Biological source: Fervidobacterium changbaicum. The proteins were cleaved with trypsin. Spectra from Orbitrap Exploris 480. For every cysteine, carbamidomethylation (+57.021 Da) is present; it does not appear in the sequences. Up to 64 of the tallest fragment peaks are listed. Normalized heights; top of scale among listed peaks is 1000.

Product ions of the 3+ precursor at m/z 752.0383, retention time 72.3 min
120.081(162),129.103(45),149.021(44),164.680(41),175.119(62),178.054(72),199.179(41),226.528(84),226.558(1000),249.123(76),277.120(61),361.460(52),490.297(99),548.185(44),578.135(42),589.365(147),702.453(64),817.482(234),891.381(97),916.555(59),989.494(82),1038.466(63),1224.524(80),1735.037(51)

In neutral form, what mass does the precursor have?
2253.093 Da; that is (m/z − 1.00728) times 3.

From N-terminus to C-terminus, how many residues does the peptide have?
It has 19 residues.

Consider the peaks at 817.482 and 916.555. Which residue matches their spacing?
The difference is 99.073, which corresponds to valine (V), residue mass 99.068.

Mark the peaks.
- 175.12: y1
- 490.30: y4
- 589.37: y5
- 702.45: y6
- 817.48: y7
- 916.56: y8
- 989.49: y17++
- 277.12: b2
- 891.38: b7
- 1038.47: b8
- 1224.52: b10
- 249.12: a2
- 120.08: immonium F

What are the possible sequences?
FEAEREEFEGNVDIVLTTR (0.99)

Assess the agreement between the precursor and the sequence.
Error +0.8 ppm vs. calculated m/z 752.0377.

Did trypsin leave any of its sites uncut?
1 skipped, after R5.

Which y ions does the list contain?
y1, y4, y5, y6, y7, y8 and y17.